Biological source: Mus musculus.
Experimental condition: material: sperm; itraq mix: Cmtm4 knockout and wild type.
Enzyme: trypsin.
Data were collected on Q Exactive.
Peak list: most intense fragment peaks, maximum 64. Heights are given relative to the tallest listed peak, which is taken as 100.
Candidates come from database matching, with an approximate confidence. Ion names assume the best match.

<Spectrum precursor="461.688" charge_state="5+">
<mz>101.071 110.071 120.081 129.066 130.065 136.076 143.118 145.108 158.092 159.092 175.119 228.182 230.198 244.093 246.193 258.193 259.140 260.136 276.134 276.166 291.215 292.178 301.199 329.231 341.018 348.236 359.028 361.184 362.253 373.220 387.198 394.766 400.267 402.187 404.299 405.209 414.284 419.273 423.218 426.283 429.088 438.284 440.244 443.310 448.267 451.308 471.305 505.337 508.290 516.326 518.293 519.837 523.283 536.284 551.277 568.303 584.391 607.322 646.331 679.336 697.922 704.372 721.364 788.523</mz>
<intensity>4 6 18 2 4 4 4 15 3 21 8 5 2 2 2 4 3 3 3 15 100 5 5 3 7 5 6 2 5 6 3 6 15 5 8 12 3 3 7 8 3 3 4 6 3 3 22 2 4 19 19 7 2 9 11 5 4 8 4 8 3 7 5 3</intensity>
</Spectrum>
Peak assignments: 101.071 (Q immonium) | 110.071 (H immonium) | 129.066 (int. GA) | 145.108 (cleaved tag) | 230.198 (a1) | 244.093 (int. DQ) | 258.193 (b1) | 291.215 (y1) | 329.231 (b2) | 362.253 (y2) | 394.766 (y5^2) | 400.267 (b3) | 419.273 (y3) | 443.310 (a4) | 451.308 (y6^2) | 471.305 (b4) | 516.326 (y4) | 519.837 (y7^2) | 584.391 (b5) | 697.922 (y10^2) | 788.523 (y5)
What it could be:
* [iTRAQ4plex]-LAAAILGGVDQIHIK[iTRAQ4plex]PGAK[iTRAQ4plex] (0.99)
Modifications: an iTRAQ 4-plex tag on the N-terminus, an iTRAQ 4-plex tag on K15 and an iTRAQ 4-plex tag on K19
Formula: C97[13C]9H182N27[15N]3O26
Theoretical neutral mass: 2303.4055 Da
Backbone bonds with an ion: 13 of 18
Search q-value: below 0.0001
Organism: Mus musculus
Precursor neutral mass: 2303.404 Da
Residues the ladder does not order: L6-V9, D10-I12